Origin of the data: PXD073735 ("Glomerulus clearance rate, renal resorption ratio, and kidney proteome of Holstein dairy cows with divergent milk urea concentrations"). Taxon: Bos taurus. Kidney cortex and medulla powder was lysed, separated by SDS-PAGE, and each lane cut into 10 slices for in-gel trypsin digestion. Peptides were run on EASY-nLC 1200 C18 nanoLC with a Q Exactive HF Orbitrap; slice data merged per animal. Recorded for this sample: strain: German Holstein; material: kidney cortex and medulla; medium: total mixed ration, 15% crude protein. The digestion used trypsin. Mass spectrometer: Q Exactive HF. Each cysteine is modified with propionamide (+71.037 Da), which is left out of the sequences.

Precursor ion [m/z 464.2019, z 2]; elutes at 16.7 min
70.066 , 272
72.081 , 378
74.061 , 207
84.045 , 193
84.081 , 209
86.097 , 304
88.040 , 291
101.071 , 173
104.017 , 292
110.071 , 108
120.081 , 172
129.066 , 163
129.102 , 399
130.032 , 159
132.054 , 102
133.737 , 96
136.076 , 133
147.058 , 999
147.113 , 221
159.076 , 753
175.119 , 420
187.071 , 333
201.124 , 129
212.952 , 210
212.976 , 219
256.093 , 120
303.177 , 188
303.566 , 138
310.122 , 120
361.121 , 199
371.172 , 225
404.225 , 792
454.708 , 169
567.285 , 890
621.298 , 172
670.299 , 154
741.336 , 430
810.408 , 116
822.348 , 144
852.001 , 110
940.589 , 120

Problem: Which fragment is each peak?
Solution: immonium T = 74.061 | a1 = 88.040 | int GA-28 = 101.071 | int GA = 129.066 | immonium Y = 136.076 | a2 = 159.076 | y1 = 175.119 | b2 = 187.071 | y3 = 303.177 | b3 = 361.121 | y6^2 = 371.172 | y4 = 404.225 | y5 = 567.285 | y6 = 741.336

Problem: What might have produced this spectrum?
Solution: DACYTGAR, probability 0.99

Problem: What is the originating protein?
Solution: Plexin-B2 (PLXNB2, G3X755), residues 424 to 431.

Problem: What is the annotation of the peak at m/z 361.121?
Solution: The signal at m/z 361.121 corresponds to b3, namely the first 3 residues (DAC), charge 1+.

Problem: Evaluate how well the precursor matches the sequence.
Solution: Compared with the calculated m/z (464.2031), the error amounts to -2.6 ppm.

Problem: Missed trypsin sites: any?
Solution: No site was missed.